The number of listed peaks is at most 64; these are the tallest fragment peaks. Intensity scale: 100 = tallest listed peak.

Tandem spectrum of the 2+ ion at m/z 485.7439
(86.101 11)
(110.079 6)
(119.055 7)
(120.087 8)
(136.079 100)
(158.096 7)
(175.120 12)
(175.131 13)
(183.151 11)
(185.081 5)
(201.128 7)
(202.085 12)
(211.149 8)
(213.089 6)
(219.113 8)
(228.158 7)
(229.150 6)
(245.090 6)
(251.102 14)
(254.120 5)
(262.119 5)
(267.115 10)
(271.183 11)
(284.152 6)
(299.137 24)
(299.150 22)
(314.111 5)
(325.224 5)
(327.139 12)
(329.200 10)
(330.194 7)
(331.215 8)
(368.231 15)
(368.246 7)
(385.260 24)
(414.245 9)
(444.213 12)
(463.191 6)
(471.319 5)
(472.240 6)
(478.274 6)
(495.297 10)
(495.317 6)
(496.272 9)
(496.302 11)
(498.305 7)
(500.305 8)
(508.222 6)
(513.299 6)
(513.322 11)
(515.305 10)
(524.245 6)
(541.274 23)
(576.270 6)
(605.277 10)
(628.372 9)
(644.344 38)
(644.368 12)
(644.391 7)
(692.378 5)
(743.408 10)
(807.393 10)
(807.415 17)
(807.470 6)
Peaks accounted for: immonium Y at 136.079 | y5 at 644.344 | a2 at 299.137 | y3 at 385.260 | y6 at 807.415 | y3-NH3 at 368.231 | y1 at 175.120 | b2 at 327.139 | y4-NH3 at 496.302 | y4 at 513.322 | y2-NH3 at 271.183 | y1-NH3 at 158.096
Peptide matches:
1) YYMQPLR - 0.98
Chemical formula: C45H67N11O11S
Backbone bonds with an ion: 5 of 6
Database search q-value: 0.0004
Protein: Probable L-asparaginase (ansA, O25424)
Observed mass: 969.473 Da
Residues the ladder does not order: P5-L6

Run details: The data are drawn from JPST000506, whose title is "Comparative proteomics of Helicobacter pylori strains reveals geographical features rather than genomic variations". The sample: organism: Helicobacter pylori. Proteolytic enzyme: trypsin.